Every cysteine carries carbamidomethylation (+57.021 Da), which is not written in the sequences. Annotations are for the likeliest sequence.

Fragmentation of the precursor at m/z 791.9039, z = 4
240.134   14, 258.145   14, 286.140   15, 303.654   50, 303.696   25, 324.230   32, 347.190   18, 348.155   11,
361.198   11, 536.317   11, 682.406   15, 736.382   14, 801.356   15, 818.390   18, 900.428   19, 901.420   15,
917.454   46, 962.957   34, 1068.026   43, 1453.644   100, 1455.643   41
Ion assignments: y3 +AEK at 347.190, y6 +FEI at 736.382, y13 at 1453.644, y17++ at 962.957, y19++ +PI at 1068.026, b3 +SLM(ox) at 348.155, b7 at 818.390, b8 +V at 917.454, y2-H2O at 258.145, b7-NH3 at 801.356, b8-NH3 at 900.428, int PILTEK at 682.406
First choice: SLM(ox)INWGVIPILTEKPASTDDMFEIAEK
Est. probability: 90%
Modifications: oxidation on M3
Precursor error: +1.4 ppm
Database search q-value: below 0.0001
Protein match: Pyruvate kinase (pyk, A0AAX1K3G1)
Protein's organism: Streptococcus mutans
Precursor neutral mass: 3163.586 Da

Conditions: Derived from Streptococcus mutans serotype C. Recorded for this sample: material: cytoplasmic membrane; medium: Terleckyj defined medium; genotype: wild type. Proteolysis: trypsin. The measurements were made on Q Exactive HF.